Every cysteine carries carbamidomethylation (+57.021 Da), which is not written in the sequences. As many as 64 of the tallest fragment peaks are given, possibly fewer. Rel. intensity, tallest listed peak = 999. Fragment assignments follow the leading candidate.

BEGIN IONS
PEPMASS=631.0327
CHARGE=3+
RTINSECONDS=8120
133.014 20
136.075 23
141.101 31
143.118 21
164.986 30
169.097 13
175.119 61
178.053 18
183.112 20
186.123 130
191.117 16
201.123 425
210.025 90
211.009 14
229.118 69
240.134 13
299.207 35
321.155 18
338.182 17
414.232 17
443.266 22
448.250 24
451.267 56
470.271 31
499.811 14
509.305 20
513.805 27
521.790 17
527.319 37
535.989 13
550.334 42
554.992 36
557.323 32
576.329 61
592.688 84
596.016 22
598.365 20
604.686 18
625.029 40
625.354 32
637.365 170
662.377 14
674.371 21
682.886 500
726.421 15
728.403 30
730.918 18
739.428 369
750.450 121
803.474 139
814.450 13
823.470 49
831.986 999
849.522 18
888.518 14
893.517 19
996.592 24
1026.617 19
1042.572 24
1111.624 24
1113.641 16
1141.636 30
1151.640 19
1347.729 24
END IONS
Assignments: y1 +R at 175.119, y2 +Y at 338.182, y3 +L at 451.267, y4 +V at 550.334, y5 +S at 637.365, y6 +L at 750.450, y7 +V at 849.522, y8 +F at 996.592, y9 +D at 1111.624, y11^2 +PR at 682.886, y12^2 +I at 739.428, y13^2 +K at 803.474, y13^3 at 535.989, y14^2 +G at 831.986, y14^3 at 554.992, y15^2 +L at 888.518, y15^3 at 592.688, b2 +DL at 229.118, b4 +GK at 414.232, b5 +I at 527.319, b8^2 +PRD at 448.250, b9 +F at 1042.572, b9^2 at 521.790, b10 +V at 1141.636, y2-NH3 at 321.155, y11-NH3 at 1347.729, y11-NH3^2 at 674.371, y12-NH3^2 at 730.918, y14-NH3^2 at 823.470, b5-H2O at 509.305, b12-H2O^2 at 662.377, a2 at 201.123, a10 at 1113.641, precursor-H2O^3 at 625.029, precursor-NH3^3 at 625.354, internal GK at 186.123, internal LGK at 299.207, internal PRDFVL at 728.403, imm Y at 136.075
Likeliest peptide: DLGKIPRDFVLSVLYR, near certain, 99%
PTMs: none
Chemical formula: C88H143N23O23
Theoretical neutral mass: 1890.0727 Da
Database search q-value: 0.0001
Protein: Uncharacterized protein (C3747_113g97, A0A2V2WEB9)
Observed mass: 1890.076 Da

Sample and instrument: The study's record names Leishmania tarentolae and Trypanosoma cruzi cruzi. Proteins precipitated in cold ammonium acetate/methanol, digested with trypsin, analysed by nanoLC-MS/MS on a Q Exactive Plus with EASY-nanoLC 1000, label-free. Proteins were digested with trypsin.